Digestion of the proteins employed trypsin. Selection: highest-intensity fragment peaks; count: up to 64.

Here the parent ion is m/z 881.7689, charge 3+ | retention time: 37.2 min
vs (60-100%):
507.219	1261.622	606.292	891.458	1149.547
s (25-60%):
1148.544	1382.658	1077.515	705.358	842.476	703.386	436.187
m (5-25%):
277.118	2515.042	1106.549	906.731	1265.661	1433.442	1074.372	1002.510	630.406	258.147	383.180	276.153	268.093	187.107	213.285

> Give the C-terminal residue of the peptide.
Lysine (K).

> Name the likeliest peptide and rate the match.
{"RFLASQMQDALFESQSVVVAC(cam)EK": "near certain"}

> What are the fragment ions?
y4: 507.219
b11: 1261.622
y5: 606.292
y8: 891.458
b10: 1148.544
y12: 1382.658
b9: 1077.515
y6: 705.358
b6: 703.386
y3: 436.187
internal-FE: 277.118
y10: 1106.549
y9-NH3: 1002.510
y2-H2O: 258.147
y2: 276.153
internal-SV: 187.107

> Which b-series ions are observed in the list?
b6, b9, b10 and b11.